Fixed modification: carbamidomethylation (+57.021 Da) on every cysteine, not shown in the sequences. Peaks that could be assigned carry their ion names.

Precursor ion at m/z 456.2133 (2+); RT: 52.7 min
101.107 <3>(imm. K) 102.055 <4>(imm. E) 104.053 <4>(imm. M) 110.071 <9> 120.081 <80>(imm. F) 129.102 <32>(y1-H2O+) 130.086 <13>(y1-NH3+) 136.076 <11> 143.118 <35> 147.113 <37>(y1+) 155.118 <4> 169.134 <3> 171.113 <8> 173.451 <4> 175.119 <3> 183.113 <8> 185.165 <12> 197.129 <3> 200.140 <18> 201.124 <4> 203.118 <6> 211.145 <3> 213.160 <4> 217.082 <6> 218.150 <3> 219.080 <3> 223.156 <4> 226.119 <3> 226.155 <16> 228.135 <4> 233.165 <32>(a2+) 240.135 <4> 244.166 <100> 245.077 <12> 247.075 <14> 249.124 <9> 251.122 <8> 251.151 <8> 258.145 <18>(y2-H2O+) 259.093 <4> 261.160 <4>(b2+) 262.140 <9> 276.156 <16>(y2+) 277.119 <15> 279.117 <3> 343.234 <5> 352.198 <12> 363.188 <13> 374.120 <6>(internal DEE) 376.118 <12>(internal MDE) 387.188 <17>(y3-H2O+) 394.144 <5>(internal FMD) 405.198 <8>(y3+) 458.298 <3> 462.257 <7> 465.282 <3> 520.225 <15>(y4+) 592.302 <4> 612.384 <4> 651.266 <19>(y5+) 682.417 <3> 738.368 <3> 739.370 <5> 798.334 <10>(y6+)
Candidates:
1. LFMDEEK, very strong
Modifications: none
Elemental formula: C40H62N8O14S
Error: +1.6 ppm
Share of listed intensity explained: 44%
Cleavages seen: 6 of 6
Protein's organism: Fusobacterium nucleatum
Order taken from the database: none

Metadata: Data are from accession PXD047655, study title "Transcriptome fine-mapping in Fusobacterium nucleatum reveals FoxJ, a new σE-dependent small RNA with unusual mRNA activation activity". Sampled organism(s): Fusobacterium nucleatum subsp. nucleatum ATCC 23726. Sample conditions: strain: ATCC 23726; material: cells; genome: NZ_CP028109.1. Enzyme used for proteolysis: trypsin. Instrument: Orbitrap Fusion; fragmentation: HCD.